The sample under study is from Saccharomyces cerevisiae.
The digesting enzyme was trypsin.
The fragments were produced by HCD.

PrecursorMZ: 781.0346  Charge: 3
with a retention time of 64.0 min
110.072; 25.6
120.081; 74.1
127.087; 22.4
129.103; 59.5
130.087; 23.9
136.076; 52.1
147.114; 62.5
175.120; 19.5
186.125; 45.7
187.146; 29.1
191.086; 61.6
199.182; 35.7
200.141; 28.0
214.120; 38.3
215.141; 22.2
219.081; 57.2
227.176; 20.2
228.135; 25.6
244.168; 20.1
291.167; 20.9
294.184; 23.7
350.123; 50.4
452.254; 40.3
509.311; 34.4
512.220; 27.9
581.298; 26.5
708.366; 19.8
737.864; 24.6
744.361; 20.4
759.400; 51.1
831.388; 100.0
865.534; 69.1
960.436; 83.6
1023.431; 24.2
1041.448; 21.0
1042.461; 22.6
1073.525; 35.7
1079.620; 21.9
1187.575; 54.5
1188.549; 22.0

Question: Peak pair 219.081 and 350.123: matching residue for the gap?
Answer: The spacing of 131.042 matches methionine (M), whose residue mass is 131.040.

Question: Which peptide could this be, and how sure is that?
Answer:
* M(ox)AMFDKEATINLESYESAFK - highly likely, 95%

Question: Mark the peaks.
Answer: 120.081 is imm F, 129.103 is y1-H2O, 130.087 is y1-NH3, 136.076 is imm Y, 147.114 is y1, 187.146 is int. TI-CO, 191.086 is a2, 200.141 is int. IN-CO, 215.141 is int. TI, 219.081 is b2, 228.135 is int. IN, 294.184 is y2, 350.123 is b3, 452.254 is y4, 512.220 is b9-H2O 2+, 581.298 is y5, 744.361 is y6, 831.388 is y7, 960.436 is y8, 1023.431 is b9-H2O, 1041.448 is b9, 1042.461 is b9 M+1, 1073.525 is y9, 1187.575 is y10

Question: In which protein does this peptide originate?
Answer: Probable electron transfer flavoprotein-ubiquinone oxidoreductase, mitochondrial (CIR2, Q08822), residues 431 to 450.